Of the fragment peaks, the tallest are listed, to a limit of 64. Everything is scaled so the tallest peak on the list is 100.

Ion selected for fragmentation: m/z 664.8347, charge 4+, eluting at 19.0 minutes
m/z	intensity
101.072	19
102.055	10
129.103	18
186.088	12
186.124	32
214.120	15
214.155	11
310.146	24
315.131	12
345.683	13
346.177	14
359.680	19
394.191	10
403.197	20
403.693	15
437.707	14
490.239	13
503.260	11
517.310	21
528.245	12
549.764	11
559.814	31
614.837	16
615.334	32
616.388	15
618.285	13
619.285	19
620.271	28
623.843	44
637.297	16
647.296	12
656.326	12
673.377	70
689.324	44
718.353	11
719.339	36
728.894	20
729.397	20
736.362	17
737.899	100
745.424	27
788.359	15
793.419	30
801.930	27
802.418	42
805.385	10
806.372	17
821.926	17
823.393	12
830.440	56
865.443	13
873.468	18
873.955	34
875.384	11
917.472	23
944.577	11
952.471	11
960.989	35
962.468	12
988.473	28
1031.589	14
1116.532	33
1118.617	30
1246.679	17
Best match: QIEHEVSSSGQEVQSSAKEVTQLR 0.99
Formula: C109H182N34O43 | Share of listed intensity explained: 72% | Bond coverage: 13 of 23 | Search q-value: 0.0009 | Neutral mass: 2655.310 Da | Peptide ends: one end was not made by the enzyme
Identified fragments: a1+ (101.072), immonium E (102.055), internal-GQ (186.088), a2+ (214.155), b5-H2O++ (310.146), internal-GQE (315.131), b6-H2O++ (359.680), b7-H2O++ (403.197), b7-NH3++ (403.693), b4-H2O+ (490.239), y4+ (517.310), y10++ (559.814), y11-H2O++ (614.837), y11-NH3++ (615.334), b5-H2O+ (619.285), b5-NH3+ (620.271), y11++ (623.843), b5+ (637.297), b12-H2O++ (647.296), y12++ (673.377), b6-H2O+ (718.353), b6-NH3+ (719.339), y13-H2O++ (728.894), y13-H2O++ iso1 (729.397), b6+ (736.362), y13++ (737.899), y6+ (745.424), y14-NH3++ (793.419), y14++ (801.930), b7-H2O+ (805.385), b7-NH3+ (806.372), y15-NH3++ (821.926), b7+ (823.393), y15++ (830.440), y16-NH3++ (865.443), y16++ (873.955), y17++ (917.472), y18-NH3++ (952.471), y18++ (960.989), y9+ (1031.589), y10+ (1118.617), y11+ (1246.679)

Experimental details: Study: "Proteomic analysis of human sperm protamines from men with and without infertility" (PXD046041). Sample source (organism): Homo sapiens. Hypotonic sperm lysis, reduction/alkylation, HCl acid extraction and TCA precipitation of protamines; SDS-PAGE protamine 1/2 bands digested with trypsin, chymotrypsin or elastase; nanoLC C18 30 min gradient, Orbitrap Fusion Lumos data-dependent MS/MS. Conditions of this sample: material: sperm; extract: acid-extracted protamines, gel bands of protamine 1 and 2. Protein digestion was performed with trypsin. The instrument was Orbitrap Fusion Lumos.